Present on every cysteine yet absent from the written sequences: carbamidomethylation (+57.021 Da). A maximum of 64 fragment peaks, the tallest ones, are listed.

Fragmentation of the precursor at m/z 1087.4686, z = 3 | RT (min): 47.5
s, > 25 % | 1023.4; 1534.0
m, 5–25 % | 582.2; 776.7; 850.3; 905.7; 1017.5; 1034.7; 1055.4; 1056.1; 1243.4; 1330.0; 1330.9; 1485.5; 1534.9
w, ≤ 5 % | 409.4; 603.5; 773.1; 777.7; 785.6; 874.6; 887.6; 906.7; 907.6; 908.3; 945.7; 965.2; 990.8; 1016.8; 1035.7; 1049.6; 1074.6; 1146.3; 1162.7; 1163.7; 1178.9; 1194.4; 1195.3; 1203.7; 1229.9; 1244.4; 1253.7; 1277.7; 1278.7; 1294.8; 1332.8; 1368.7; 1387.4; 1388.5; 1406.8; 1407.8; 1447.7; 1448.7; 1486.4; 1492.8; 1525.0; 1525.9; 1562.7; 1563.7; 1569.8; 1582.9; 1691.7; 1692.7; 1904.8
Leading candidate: PPPPVDAEAAEEEDDEYEDKEEPSGMGSIK
Certainty: 0.99
Modified residues: none
Intensity explained: 46%
Protein's organism: Chlamydomonas reinhardtii
Neutral mass: 3259.384 Da
Cleavage: one end was not made by the enzyme
Residues the ladder does not order: P4-V5, A7-E8, A10-E11, E16-Y17, P23-K30
Annotation:
y28(2+) 1534.0
y29(3+) 1055.4
y8 776.7
y24(2+) 1330.0
b22(2+) 1243.4
y27(2+) 1485.5
y10 1034.7
y11(2+) 582.2
y15(2+) 850.3
y9 905.7
y8+i 777.7
y22(2+) 1229.9
b15 1562.7
y16(2+) 907.6
b6 603.5
y12 1277.7
b14 1447.7
y11 1162.7
y25(2+) 1387.4
b15+i 1563.7
b21(2+) 1178.9
y10+i 1035.7
y21(2+) 1194.4
y13 1406.8
y27(3+) 990.8
b14+i 1448.7
y10-18 1016.8
b11 1074.6
b12 1203.7
b13 1332.8
y12+i 1278.7
b9 874.6
y9+i 906.7
y13+i 1407.8
y11+i 1163.7

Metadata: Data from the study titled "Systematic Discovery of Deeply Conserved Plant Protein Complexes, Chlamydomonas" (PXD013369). Organism of origin: Chlamydomonas reinhardtii. The sample: run type: fraction series; material: whole cells; fraction: 50. Protein cleavage by trypsin. The spectra were recorded with CID fragmentation. Fragment m/z values are accurate only to about 0.5.